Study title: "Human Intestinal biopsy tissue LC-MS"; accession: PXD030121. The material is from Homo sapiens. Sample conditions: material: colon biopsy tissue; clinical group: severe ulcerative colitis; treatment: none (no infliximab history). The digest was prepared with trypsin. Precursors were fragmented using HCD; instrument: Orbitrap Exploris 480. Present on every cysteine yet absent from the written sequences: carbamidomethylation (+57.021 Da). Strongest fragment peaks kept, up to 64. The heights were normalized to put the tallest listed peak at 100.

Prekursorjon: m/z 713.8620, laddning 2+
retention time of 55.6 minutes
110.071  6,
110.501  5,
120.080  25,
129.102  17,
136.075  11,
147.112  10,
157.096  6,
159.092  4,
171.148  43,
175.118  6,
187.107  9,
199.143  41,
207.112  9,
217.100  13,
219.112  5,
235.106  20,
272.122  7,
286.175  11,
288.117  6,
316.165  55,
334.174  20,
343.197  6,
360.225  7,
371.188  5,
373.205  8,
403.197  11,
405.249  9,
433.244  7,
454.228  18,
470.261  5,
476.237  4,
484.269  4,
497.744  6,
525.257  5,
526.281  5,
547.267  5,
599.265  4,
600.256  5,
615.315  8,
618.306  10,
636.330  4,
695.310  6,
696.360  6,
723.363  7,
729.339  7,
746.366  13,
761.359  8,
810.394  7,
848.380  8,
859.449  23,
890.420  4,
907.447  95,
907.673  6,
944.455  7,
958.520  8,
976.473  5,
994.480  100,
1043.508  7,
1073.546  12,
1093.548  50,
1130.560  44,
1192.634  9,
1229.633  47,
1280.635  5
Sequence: FSVVSPSSFENVK
Confidence in the match: 0.99
Close rivals: -
Formula: C65H99N15O21 | Error: -3.2 ppm | Intensity explained: 65% | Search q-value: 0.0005 | Protein match: Cell division control protein 42 homolog (CDC42, P60953) | Position in protein: 82-94 | Neutral mass: 1425.709 Da | Order taken from the database: F1-S2, F9-E10, N11-V12
Annotation:
147.112: y1 +K
360.225: y3 +NV
636.330: y5 +FE
723.363: y6 +S
810.394: y7 +S
907.447: y8 +P
454.228: y8^2
994.480: y9 +S
497.744: y9^2
1093.548: y10 +V
235.106: b2 +FS
334.174: b3 +V
433.244: b4 +V
129.102: y1-H2O
343.197: y3-NH3
890.420: y8-NH3
976.473: y9-H2O
217.100: b2-H2O
316.165: b3-H2O
207.112: a2
405.249: a4
171.148: int VV-CO
187.107: int SV
199.143: int VV
272.122: int SPS
286.175: int SVV
371.188: int VSPS
373.205: int SVVS
120.080: immonium F